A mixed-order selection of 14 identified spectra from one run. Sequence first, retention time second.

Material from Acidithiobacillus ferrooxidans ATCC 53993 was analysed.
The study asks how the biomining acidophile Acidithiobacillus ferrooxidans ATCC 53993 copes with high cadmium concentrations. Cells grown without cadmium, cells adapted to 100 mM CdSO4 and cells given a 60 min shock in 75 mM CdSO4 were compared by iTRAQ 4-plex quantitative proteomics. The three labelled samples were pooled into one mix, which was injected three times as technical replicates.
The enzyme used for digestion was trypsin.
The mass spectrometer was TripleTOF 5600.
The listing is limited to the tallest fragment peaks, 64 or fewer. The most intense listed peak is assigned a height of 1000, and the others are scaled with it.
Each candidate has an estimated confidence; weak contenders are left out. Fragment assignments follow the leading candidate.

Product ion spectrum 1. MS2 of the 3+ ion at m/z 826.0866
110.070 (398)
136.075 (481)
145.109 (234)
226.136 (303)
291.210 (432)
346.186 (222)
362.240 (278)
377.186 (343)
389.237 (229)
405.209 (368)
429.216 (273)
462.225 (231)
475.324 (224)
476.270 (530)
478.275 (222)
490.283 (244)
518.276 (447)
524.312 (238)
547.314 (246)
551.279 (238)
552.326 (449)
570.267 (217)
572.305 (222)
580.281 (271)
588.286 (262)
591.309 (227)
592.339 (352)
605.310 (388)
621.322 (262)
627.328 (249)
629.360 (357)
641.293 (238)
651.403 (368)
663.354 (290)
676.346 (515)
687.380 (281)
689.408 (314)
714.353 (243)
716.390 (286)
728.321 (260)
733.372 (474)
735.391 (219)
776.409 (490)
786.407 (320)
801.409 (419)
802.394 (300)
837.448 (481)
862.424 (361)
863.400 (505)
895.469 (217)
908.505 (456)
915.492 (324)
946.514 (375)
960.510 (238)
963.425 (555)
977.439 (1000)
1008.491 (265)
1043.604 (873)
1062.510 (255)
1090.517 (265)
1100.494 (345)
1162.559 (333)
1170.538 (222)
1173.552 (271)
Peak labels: {"291.210": "y1 +K[iTRAQ4plex]", "946.514": "y8", "1043.604": "y9 +P", "476.270": "b3 +[iTRAQ4plex]-TMV", "605.310": "b4 +E", "676.346": "b5 +A", "733.372": "b6 +G", "862.424": "b7 +E", "977.439": "b8 +D", "1090.517": "b9 +L", "1173.552": "b10-H2O", "145.109": "tag ion"}
Assignment: [iTRAQ4plex]-TMVEAGEDLTELPGIGEDLAK[iTRAQ4plex]
Confidence: high
Eluted at 138.2 min

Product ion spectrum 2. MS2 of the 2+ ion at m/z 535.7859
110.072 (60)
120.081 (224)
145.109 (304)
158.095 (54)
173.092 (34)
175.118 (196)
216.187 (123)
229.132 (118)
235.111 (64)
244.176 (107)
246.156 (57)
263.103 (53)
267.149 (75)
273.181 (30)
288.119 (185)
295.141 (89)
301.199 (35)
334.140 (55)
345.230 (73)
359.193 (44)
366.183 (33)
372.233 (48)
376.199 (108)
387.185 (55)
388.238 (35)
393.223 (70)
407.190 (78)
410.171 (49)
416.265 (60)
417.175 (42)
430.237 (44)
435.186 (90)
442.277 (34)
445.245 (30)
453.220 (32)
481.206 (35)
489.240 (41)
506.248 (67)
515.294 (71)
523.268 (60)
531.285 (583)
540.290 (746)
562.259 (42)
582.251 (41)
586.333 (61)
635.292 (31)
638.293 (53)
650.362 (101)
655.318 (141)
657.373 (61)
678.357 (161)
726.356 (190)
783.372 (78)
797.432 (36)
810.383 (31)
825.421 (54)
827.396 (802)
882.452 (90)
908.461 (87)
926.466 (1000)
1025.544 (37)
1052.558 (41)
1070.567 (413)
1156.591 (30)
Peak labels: {"175.118": "y1 +R", "246.156": "y2 +A", "393.223": "y3 +F", "540.290": "y4 +F", "655.318": "y5 +D", "726.356": "y6 +A", "827.396": "y7 +T", "244.176": "b1 +[iTRAQ4plex]-V", "416.265": "b3 +TA", "531.285": "b4 +D", "678.357": "b5 +F", "825.421": "b6 +F", "158.095": "y1-NH3", "229.132": "y2-NH3", "376.199": "y3-NH3", "523.268": "y4-NH3", "638.293": "y5-NH3", "810.383": "y7-NH3", "650.362": "a5", "797.432": "a6", "1070.567": "parent", "173.092": "int(TA)", "263.103": "int(DF)", "267.149": "int(FF-CO)", "288.119": "int(TAD)", "295.141": "int(FF)", "334.140": "int(ADF)", "366.183": "int(FFA)", "410.171": "int(DFF)", "435.186": "int(TADF)", "481.206": "int(ADFF)", "120.081": "immonium F", "145.109": "tag ion"}
Assignment: [iTRAQ4plex]-VTADFFAR
Confidence: high
Eluted at 81.1 min

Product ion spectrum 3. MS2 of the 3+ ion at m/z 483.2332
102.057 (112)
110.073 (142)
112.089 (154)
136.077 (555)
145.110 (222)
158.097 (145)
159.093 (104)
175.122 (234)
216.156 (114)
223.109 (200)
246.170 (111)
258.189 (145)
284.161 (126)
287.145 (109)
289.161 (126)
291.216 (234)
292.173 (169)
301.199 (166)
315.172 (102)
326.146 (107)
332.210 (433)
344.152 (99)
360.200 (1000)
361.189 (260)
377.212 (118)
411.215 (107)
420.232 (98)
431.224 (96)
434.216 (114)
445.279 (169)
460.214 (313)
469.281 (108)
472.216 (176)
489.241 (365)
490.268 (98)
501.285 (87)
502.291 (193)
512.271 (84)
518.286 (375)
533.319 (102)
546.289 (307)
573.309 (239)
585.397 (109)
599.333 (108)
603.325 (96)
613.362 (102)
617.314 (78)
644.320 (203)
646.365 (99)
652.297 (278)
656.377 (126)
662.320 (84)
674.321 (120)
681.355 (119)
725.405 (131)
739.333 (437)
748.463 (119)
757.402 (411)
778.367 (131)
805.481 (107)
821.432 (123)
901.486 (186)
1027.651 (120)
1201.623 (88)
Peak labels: {"175.122": "y1 +R", "361.189": "y3 +GE", "489.241": "y4 +Q", "652.297": "y5 +Y", "739.333": "y6 +S", "289.161": "b2 +[iTRAQ4plex]-SG", "360.200": "b3 +A", "546.289": "b4 +W", "344.152": "y3-NH3", "472.216": "y4-NH3", "778.367": "b6-H2O", "332.210": "a3", "518.286": "a4", "136.077": "immonium Y", "159.093": "immonium W", "145.110": "tag ion"}
Assignment: [iTRAQ4plex]-SGAWYSYQGER
Confidence: fairly high
Eluted at 53.5 min

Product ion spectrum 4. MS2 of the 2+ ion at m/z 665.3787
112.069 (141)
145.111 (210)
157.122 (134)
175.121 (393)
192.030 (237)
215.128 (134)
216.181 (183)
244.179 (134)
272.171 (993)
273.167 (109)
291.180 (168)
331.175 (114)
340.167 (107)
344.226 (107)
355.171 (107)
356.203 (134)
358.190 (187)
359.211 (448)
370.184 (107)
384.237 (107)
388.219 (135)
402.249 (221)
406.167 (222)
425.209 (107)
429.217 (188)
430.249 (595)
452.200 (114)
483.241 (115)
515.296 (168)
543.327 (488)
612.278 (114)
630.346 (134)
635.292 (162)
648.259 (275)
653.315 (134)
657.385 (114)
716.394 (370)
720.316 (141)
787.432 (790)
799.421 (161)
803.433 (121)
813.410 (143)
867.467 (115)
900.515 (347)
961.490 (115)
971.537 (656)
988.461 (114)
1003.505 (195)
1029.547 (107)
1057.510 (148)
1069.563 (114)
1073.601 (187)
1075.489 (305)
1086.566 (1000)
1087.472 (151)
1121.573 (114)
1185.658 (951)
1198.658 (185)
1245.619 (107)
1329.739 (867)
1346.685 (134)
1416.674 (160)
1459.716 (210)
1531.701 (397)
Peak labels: {"175.121": "y1 +R", "716.394": "y7", "787.432": "y8 +A", "900.515": "y9 +I", "244.179": "b1 +[iTRAQ4plex]-V", "359.211": "b2 +D", "430.249": "b3 +A", "543.327": "b4 +I", "971.537": "b9", "1069.563": "y11-NH3", "216.181": "a1", "402.249": "a3", "145.111": "tag ion"}
Assignment: [iTRAQ4plex]-VDAIAGQTAALR
Confidence: high
Eluted at 69.6 min

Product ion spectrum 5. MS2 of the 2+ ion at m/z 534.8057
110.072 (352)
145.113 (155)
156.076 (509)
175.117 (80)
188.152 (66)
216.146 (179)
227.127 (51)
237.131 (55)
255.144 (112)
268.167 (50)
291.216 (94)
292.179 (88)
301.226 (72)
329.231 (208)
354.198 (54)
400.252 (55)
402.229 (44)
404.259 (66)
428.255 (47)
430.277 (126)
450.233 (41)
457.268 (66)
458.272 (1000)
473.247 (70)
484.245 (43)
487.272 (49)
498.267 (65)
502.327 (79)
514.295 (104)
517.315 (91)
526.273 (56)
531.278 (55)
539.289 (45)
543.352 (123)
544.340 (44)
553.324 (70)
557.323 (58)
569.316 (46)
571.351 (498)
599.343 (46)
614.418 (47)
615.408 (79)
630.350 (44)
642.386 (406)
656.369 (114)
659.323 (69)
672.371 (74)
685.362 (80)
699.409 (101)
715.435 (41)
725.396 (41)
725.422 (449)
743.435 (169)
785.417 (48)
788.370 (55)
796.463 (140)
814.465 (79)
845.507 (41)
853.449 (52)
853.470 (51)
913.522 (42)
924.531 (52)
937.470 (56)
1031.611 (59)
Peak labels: {"156.076": "y1 +H", "255.144": "y2 +V", "498.267": "y5 +ATA", "853.470": "y8 +LEI", "216.146": "b1 +[iTRAQ4plex]-A", "329.231": "b2 +L", "458.272": "b3 +E", "571.351": "b4 +I", "642.386": "b5 +A", "743.435": "b6 +T", "814.465": "b7 +A", "725.422": "b6-H2O", "796.463": "b7-H2O", "188.152": "a1", "430.277": "a3", "110.072": "immonium H"}
Assignment: [iTRAQ4plex]-ALEIATAVH
Confidence: high
Eluted at 69.3 min

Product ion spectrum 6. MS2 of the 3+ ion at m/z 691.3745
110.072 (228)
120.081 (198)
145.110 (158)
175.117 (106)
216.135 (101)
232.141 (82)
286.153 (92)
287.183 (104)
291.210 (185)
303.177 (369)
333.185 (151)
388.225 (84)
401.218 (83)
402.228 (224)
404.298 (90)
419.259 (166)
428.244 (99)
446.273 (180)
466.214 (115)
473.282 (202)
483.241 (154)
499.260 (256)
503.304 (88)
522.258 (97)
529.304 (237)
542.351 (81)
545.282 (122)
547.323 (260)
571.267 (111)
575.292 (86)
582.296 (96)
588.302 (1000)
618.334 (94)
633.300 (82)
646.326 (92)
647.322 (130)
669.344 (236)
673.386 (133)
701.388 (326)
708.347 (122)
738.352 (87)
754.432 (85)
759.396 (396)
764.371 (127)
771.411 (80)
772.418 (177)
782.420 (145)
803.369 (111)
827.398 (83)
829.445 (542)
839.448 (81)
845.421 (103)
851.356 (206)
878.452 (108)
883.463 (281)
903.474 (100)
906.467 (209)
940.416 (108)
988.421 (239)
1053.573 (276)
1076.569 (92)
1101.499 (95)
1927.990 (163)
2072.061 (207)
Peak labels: {"175.117": "y1 +R", "483.241": "y4 +HNG", "669.344": "y6 +SV", "782.420": "y7 +I", "883.463": "y8 +T", "1053.573": "y10 +GL", "232.141": "b1 +[iTRAQ4plex]-S", "333.185": "b2 +T", "446.273": "b3 +I", "547.323": "b4 +T", "759.396": "b6 +PD", "906.467": "b7 +F", "1076.569": "b9 +IG", "466.214": "y4-NH3", "529.304": "b4-H2O", "110.072": "immonium H", "120.081": "immonium F", "145.110": "tag ion"}
Assignment: [iTRAQ4plex]-STITPDFIGLTISVHNGR
Confidence: high
Eluted at 123.4 min

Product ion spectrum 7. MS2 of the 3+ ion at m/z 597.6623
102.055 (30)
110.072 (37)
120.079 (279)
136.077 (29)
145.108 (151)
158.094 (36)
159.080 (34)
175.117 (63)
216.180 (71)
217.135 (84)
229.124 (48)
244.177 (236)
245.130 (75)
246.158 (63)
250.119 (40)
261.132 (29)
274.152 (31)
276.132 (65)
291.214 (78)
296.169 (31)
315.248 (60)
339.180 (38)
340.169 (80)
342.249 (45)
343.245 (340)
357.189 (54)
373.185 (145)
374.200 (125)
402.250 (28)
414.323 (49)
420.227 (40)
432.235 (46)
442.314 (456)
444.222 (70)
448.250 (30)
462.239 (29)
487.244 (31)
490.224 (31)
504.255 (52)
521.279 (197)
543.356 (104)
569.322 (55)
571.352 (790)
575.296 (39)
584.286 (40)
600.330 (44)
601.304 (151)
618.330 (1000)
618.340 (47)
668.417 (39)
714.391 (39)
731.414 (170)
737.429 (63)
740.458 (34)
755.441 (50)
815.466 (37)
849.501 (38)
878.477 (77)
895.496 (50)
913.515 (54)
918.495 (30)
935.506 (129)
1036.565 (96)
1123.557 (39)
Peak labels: {"175.117": "y1 +R", "246.158": "y2 +A", "521.279": "y4 +FQ", "618.340": "y5 +P", "731.414": "y6 +L", "878.477": "y7 +F", "935.506": "y8 +G", "1036.565": "y9 +T", "244.177": "b1 +[iTRAQ4plex]-V", "343.245": "b2 +V", "442.314": "b3 +V", "571.352": "b4 +E", "668.417": "b5 +P", "755.441": "b6 +S", "913.515": "b8 +TG", "158.094": "y1-NH3", "357.189": "y3-NH3", "504.255": "y4-NH3", "601.304": "y5-NH3", "714.391": "y6-NH3", "918.495": "y8-NH3", "737.429": "b6-H2O", "895.496": "b8-H2O", "216.180": "a1", "315.248": "a2", "414.323": "a3", "217.135": "int(PF-CO)", "245.130": "int(PF)", "276.132": "int(FQ)", "373.185": "int(PFQ)", "444.222": "int(PFQA)", "490.224": "int(PSTGF)", "102.055": "immonium E", "120.079": "immonium F", "145.108": "tag ion"}
Assignment: [iTRAQ4plex]-VVVEPSTGFLPFQAR
Confidence: high
Eluted at 127.2 min

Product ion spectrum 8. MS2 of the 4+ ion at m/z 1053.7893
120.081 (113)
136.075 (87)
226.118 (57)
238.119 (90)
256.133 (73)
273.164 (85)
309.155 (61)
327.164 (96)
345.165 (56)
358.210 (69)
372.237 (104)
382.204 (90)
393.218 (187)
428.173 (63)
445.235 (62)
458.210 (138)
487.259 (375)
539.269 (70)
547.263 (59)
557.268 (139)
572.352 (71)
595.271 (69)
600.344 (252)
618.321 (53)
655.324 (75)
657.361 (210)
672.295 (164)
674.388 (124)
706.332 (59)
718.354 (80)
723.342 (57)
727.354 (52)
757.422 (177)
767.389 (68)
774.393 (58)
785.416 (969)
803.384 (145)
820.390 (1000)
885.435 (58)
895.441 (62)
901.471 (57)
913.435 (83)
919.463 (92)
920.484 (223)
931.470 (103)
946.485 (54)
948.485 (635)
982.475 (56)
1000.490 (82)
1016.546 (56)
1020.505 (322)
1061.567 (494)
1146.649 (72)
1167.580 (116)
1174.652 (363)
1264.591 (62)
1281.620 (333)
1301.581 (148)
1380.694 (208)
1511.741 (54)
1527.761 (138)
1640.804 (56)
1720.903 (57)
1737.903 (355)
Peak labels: {"393.218": "y3 +FAR", "595.271": "y5 +SD", "723.342": "y6 +Q", "820.390": "y7 +P", "919.463": "y8 +V", "1020.505": "y9 +T", "1167.580": "y10 +F", "1281.620": "y11 +N", "1380.694": "y12 +V", "1527.761": "y13 +F", "1640.804": "y14 +L", "1737.903": "y15 +P", "273.164": "b1 +[iTRAQ4plex]-Q", "372.237": "b2 +V", "487.259": "b3 +D", "600.344": "b4 +L", "657.361": "b5 +G", "785.416": "b6 +Q", "948.485": "b7 +Y", "1061.567": "b8 +I", "1174.652": "b9 +I", "803.384": "y7-NH3", "1264.591": "y11-NH3", "1720.903": "y15-NH3", "931.470": "b7-NH3", "572.352": "a4", "920.484": "a7", "226.118": "int(PQ)", "327.164": "int(PGTA)", "358.210": "int(PLF)", "428.173": "int(PQSD)", "557.268": "int(PGTAMV)", "120.081": "immonium F", "136.075": "immonium Y"}
Assignment: [iTRAQ4plex]-QVDLGQYIIPGTAMVDLQSWDPLFVNFTVPQSDFAR
Confidence: high
Eluted at 191.0 min

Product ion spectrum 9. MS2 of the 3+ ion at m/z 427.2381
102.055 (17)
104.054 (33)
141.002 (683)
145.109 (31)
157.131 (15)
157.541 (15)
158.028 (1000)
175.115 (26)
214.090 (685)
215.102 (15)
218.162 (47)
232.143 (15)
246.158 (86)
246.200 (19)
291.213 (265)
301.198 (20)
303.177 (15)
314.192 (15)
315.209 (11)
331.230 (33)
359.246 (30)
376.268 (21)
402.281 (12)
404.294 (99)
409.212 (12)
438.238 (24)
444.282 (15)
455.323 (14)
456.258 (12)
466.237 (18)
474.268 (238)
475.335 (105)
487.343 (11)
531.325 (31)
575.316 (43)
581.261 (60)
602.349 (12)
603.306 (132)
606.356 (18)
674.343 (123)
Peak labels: {"291.213": "y1 +K[iTRAQ4plex]", "404.294": "y2 +I", "475.335": "y3 +A", "246.158": "b1 +[iTRAQ4plex]-T", "359.246": "b2 +L", "474.268": "b3 +D", "603.306": "b4 +E", "674.343": "b5 +A", "456.258": "b3-H2O", "218.162": "a1", "575.316": "a4", "102.055": "immonium E", "104.054": "immonium M", "145.109": "tag ion"}
Assignment: [iTRAQ4plex]-TLDEAMAIK[iTRAQ4plex]
Confidence: high
Eluted at 73.8 min

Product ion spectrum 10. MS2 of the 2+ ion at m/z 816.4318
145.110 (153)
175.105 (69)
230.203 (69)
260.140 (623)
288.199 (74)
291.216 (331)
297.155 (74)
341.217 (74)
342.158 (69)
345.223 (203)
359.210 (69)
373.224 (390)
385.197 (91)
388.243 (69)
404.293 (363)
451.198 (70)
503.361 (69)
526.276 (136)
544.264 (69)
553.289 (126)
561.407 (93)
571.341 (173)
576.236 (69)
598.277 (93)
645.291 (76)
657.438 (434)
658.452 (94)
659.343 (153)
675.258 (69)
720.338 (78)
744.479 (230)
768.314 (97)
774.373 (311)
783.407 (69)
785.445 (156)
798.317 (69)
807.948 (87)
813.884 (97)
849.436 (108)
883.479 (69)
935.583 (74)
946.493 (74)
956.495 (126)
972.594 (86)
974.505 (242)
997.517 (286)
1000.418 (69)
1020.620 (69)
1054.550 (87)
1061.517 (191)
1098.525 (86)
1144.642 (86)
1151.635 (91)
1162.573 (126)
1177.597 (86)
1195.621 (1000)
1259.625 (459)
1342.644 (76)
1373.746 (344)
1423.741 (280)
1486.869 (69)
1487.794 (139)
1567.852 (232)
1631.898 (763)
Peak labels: {"288.199": "y2 +IR", "849.436": "y7", "1061.517": "y9 +PD", "1162.573": "y10 +T", "1259.625": "y11 +P", "260.140": "b1 +[iTRAQ4plex]-D", "373.224": "b2 +I", "783.407": "b6", "785.445": "y7-CH4SO", "1195.621": "y11-CH4SO", "345.223": "a2", "675.258": "int(PDESM[Oxidation]V)", "145.110": "tag ion"}
Assignment: [iTRAQ4plex]-DIPTPDESM[Oxidation]VVIR
Confidence: fairly high
Eluted at 85.5 min

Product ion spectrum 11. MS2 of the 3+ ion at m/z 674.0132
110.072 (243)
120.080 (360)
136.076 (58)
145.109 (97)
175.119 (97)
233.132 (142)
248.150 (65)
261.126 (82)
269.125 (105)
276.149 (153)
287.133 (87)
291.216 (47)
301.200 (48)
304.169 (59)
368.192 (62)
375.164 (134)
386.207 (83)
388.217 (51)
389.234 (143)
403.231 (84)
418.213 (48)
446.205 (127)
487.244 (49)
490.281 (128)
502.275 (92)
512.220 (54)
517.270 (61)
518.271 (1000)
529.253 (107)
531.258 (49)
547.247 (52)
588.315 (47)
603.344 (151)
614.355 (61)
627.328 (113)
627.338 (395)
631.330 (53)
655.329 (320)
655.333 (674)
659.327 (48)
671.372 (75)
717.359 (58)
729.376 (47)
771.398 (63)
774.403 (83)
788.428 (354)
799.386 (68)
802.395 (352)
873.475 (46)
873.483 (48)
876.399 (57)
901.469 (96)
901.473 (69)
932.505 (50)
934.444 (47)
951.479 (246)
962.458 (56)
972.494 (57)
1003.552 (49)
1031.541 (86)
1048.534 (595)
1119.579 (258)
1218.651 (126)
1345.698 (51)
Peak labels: {"175.119": "y1 +R", "403.231": "y3 +VE", "603.344": "y5 +TV", "788.428": "y7 +NA", "951.479": "y8 +Y", "1048.534": "y9 +P", "1119.579": "y10 +A", "1218.651": "y11 +V", "276.149": "b1 +[iTRAQ4plex]-M", "389.234": "b2 +L", "518.271": "b3 +E", "655.333": "b4 +H", "802.395": "b5 +F", "901.473": "b6 +V", "972.494": "b7 +A", "287.133": "y2-NH3", "386.207": "y3-NH3", "771.398": "y7-NH3", "934.444": "y8-NH3", "490.281": "a3", "627.338": "a4", "774.403": "a5", "873.475": "a6", "375.164": "int(PYN)", "446.205": "int(APYN)", "547.247": "int(PYNAT)", "110.072": "immonium H", "120.080": "immonium F", "136.076": "immonium Y", "145.109": "tag ion"}
Assignment: [iTRAQ4plex]-MLEHFVAPYNATVVER
Confidence: high
Eluted at 104.2 min

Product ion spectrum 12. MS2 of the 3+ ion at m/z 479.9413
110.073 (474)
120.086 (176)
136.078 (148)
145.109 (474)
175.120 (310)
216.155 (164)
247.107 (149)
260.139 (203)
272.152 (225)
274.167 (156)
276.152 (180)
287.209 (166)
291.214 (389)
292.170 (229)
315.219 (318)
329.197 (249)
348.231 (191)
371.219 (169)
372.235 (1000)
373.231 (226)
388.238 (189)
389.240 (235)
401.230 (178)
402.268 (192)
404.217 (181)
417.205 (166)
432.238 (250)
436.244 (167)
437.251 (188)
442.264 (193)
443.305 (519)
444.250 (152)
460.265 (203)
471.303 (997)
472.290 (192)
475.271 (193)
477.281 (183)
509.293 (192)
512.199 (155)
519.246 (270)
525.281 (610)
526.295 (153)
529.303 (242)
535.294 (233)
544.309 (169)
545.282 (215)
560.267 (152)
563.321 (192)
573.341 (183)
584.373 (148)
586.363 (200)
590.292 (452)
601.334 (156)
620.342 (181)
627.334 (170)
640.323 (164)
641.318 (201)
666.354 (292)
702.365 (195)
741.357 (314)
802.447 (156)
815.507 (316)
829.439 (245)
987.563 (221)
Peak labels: {"175.120": "y1 +R", "388.238": "y3 +NV", "525.281": "y4 +H", "640.323": "y5 +D", "741.357": "y6 +T", "315.219": "b2 +[iTRAQ4plex]-GI", "372.235": "b3 +G", "471.303": "b4 +V", "475.271": "y8-H2O^2", "110.073": "immonium H", "145.109": "tag ion"}
Assignment: [iTRAQ4plex]-GIGVLITDHNVR
Confidence: high
Eluted at 77.9 min

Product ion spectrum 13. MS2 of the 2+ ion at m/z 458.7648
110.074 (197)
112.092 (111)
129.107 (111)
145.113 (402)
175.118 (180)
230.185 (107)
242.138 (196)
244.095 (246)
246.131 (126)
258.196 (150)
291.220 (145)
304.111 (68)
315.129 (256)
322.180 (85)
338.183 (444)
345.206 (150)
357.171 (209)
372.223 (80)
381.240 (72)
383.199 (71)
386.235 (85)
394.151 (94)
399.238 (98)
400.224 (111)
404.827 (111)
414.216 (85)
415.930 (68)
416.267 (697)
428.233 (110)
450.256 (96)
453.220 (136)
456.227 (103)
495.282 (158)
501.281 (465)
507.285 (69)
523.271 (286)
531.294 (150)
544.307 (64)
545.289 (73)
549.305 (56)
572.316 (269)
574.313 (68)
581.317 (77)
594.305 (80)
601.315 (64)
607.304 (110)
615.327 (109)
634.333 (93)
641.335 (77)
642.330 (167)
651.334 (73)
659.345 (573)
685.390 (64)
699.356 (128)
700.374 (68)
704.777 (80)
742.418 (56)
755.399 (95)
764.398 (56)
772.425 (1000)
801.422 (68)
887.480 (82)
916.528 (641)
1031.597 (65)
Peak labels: {"175.118": "y1 +R", "416.267": "y4 +AIG", "531.294": "y5 +D", "659.345": "y6 +Q", "258.196": "b1 +[iTRAQ4plex]-I", "501.281": "b3 +QD", "572.316": "b4 +A", "685.390": "b5 +I", "742.418": "b6 +G", "399.238": "y4-NH3", "641.335": "y6-H2O", "642.330": "y6-NH3", "450.256": "parent-NH3^2", "916.528": "parent", "315.129": "int(QDA)"}
Assignment: [iTRAQ4plex]-IQDAIGR
Confidence: high
Eluted at 41.1 min

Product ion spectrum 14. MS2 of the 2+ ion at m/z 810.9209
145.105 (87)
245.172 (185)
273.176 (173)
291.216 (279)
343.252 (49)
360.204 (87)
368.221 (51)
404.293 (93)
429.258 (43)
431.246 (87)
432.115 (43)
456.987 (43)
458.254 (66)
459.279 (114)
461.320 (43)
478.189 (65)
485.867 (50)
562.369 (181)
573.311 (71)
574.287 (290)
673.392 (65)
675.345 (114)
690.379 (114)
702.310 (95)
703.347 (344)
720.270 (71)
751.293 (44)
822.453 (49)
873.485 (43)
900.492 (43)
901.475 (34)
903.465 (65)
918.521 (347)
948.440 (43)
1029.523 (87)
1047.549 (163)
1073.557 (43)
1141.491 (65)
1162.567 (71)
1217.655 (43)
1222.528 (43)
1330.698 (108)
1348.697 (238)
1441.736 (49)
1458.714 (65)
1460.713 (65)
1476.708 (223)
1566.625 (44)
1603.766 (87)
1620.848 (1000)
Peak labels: {"291.216": "y1 +K[iTRAQ4plex]", "404.293": "y2 +I", "461.320": "y3 +G", "562.369": "y4 +T", "918.521": "y7 +PMQ", "1047.549": "y8 +E", "1162.567": "y9 +D", "1348.697": "y11 +SV", "360.204": "b2 +[iTRAQ4plex]-QS", "574.287": "b4 +VD", "703.347": "b5 +E", "673.392": "y5-NH3", "900.492": "y7-H2O", "1330.698": "y11-H2O", "245.172": "a1", "675.345": "a5", "1620.848": "parent"}
Assignment: [iTRAQ4plex]-QSVDEPMQTGIK[iTRAQ4plex]
Confidence: high
Eluted at 53.9 min